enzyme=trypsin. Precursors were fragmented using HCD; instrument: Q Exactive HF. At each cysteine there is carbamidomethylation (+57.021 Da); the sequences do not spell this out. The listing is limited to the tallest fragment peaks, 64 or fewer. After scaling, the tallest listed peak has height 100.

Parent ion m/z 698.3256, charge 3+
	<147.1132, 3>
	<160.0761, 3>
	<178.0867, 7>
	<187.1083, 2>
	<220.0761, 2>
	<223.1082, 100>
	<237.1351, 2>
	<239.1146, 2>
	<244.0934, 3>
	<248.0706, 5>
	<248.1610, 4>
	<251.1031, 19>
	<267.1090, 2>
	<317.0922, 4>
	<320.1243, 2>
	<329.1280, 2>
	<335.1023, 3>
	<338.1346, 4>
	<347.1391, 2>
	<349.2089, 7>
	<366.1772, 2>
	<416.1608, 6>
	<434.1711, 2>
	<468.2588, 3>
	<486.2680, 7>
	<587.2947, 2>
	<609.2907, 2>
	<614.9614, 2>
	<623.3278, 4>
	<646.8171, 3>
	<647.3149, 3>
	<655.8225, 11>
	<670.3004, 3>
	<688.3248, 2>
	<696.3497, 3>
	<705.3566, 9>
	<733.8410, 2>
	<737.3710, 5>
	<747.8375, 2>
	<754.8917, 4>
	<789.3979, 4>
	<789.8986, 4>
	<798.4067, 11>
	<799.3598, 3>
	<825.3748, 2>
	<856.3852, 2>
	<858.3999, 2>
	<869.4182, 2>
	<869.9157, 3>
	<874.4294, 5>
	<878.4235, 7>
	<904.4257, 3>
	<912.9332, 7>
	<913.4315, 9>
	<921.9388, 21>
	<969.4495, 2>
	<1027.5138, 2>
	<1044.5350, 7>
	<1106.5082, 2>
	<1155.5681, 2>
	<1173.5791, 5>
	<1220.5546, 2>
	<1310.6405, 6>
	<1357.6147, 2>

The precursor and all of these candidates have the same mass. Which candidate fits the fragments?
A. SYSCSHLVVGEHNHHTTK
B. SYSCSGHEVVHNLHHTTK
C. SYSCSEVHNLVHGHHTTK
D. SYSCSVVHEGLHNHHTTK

D
The number of matched b and y ions is 13 for A, 11 for B, 11 for C and 19 for D.

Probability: 99%
Assignments: y1 = 147.11, y2 = 248.16, y3 = 349.21, y4 = 486.27, y5 = 623.33, y6 = 737.37, y7 = 874.43, y9 = 1044.54, y10 = 1173.58, y10^2+ = 587.29, y11 = 1310.64, y11^2+ = 655.82, y12^2+ = 705.36, y13^2+ = 754.89, y14^2+ = 798.41, y15^2+ = 878.42, y16^2+ = 921.94, y16^3+ = 614.96, b2 = 251.10, b3 = 338.13, y4-18 = 468.26, y9-17 = 1027.51, y10-18 = 1155.57, y11-18^2+ = 646.82, y11-17^2+ = 647.31, y12-18^2+ = 696.35, y14-18^2+ = 789.40, y14-17^2+ = 789.90, y15-18^2+ = 869.42, y15-17^2+ = 869.92, y16-18^2+ = 912.93, y16-17^2+ = 913.43, b3-18 = 320.12, a2 = 223.11, internal-SV = 187.11, internal-SC-28 = 220.08, internal-VH = 237.14, internal-HT = 239.11, internal-SC = 248.07, internal-HE = 267.11, internal-SCS-18 = 317.09, internal-CSV-18 = 329.13, internal-SCS = 335.10, internal-CSV = 347.14, internal-VHE = 366.18, internal-SCSV = 434.17